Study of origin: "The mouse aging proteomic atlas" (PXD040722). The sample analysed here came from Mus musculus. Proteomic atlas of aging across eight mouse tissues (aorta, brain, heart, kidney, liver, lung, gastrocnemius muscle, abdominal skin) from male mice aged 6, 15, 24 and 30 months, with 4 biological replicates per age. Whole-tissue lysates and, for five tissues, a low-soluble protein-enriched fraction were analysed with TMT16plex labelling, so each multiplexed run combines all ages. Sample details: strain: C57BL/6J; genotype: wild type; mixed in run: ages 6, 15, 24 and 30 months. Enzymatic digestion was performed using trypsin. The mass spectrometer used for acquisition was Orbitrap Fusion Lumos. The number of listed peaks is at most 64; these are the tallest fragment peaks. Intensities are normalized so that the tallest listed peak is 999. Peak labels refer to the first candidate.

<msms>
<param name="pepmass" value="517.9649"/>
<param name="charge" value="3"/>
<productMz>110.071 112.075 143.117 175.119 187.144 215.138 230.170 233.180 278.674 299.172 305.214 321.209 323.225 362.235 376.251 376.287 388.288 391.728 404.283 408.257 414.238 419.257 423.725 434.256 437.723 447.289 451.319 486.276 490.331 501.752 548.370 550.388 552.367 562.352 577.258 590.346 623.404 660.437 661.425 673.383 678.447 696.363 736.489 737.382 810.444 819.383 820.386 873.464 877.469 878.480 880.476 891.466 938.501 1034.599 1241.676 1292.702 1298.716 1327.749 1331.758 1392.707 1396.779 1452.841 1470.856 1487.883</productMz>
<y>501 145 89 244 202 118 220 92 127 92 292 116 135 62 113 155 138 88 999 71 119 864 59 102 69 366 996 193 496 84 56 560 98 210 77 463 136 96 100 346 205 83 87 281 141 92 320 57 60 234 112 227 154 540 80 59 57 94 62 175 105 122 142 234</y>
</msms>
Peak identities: {"451.319": "y1+ +K[TMTpro]", "550.388": "y2+ +V", "678.447": "y3+ +Q", "408.257": "y4++ +H", "434.256": "b1+ +[TMTpro]-E", "590.346": "b3+ +GV", "737.382": "b4+ +M[Oxidation]", "437.723": "b5++ +H", "501.752": "b6++ +Q", "660.437": "y3-H2O+", "661.425": "y3-NH3+", "673.383": "b4-CH4SO+", "810.444": "b5-CH4SO+", "938.501": "b6-CH4SO+", "562.352": "a3+", "110.071": "imm H", "305.214": "tag ion"}
Sequence: [TMTpro]-EGVM[Oxidation]HQVK[TMTpro] [99%]
Elemental formula: C55[13C]14H116N14[15N]4O19S; Calculated mass: 1550.8736 Da; Bond coverage: 6 of 7; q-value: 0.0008; From protein: E3 ubiquitin-protein ligase TRIP12 (Trip12, G5E870); Location: 957-964; Observed mass: 1550.873 Da; Stretches of unproven order: G2-V3